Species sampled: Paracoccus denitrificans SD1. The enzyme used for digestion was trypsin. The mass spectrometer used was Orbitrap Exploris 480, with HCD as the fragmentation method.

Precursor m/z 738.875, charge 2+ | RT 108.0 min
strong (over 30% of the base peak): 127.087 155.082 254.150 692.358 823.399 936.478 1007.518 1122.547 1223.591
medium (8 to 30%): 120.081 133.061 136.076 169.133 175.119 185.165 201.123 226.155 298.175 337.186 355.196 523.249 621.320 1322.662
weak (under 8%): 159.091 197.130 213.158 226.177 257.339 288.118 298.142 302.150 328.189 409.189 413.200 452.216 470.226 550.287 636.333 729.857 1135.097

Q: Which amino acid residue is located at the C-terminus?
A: Residue: arginine (R).

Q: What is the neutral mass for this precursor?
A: The m/z less the proton mass (1.00728), all multiplied by 2, is 1475.735 Da.

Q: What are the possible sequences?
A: GPVTDALMAAMMLR (very high)

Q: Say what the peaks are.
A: 155.082 -> b2+ | 1223.591 -> y11+ | 823.399 -> y7+ | 1122.547 -> y10+ | 936.478 -> y8+ | 692.358 -> y6+ | 1007.518 -> y9+ | 127.087 -> a2+ | 254.150 -> b3+ | 175.119 -> y1+ | 621.320 -> y5+ | 226.155 -> a3+ | 169.133 -> internal-PV-CO | 355.196 -> b4+ | 1322.662 -> y12+ | 201.123 -> internal-VT | 298.175 -> internal-PVT | 337.186 -> b4-H2O+ | 523.249 -> b6-H2O+ | 550.287 -> y4+ | 288.118 -> internal-TDA | 470.226 -> b5+ | 636.333 -> b7-H2O+ | 413.200 -> internal-PVTD | 452.216 -> b5-H2O+ | 197.130 -> internal-PV

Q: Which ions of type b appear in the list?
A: b2, b3, b4 and b5.

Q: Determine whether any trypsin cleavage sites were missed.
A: No missed cleavages.